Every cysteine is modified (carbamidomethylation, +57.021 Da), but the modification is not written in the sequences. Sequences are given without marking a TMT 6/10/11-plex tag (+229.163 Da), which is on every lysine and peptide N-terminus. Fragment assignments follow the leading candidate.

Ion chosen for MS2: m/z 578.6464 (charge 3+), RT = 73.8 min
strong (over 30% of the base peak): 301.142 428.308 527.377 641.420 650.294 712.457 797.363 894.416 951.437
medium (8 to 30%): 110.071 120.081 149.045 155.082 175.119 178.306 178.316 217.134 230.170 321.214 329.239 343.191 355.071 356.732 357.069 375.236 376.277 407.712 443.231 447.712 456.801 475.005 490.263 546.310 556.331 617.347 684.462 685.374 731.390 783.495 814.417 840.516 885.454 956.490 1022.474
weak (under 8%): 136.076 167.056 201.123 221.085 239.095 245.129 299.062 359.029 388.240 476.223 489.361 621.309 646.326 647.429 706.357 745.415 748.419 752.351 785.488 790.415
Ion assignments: 641.420 = b4, 951.437 = y8, 712.457 = b5, 797.363 = y6, 894.416 = y7, 428.308 = b2, 650.294 = y5, 527.377 = b3, 447.712 = y7^2, 840.516 = b7, 375.236 = y3, 783.495 = b6, 230.170 = cleaved tag, 1022.474 = y9, 175.119 = y1, 490.263 = y4, 329.239 = b1, 217.134 = int. PF-CO, 155.082 = int. GP, 120.081 = immonium F, 684.462 = a5, 476.223 = y8^2, 245.129 = int. PF, 201.123 = int. SI
Peptide candidates:
- VVVNAAGPFCDSIR - confident, 99%
Mods: only the fixed ones
Calculated monoisotopic mass: 1732.9133 Da
Error: +2.3 ppm
Matched intensity: 62%
Cleavages seen: 12 of 13
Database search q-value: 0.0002
Protein's organism: Arabidopsis thaliana
Measured neutral mass: 1732.917 Da

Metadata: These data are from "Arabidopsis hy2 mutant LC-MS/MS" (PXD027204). The sample was obtained from Arabidopsis thaliana. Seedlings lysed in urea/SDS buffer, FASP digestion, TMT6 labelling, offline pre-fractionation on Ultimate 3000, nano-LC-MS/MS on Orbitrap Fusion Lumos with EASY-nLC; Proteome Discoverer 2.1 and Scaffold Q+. Recorded for this sample: strain: Col-4; material: seedlings; genotype: wild type; medium: half-strength Murashige and Skoog, 1% sucrose, agar; fraction: 5. Protease: trypsin. Mass spectrometer Orbitrap Fusion Lumos, fragmentation HCD.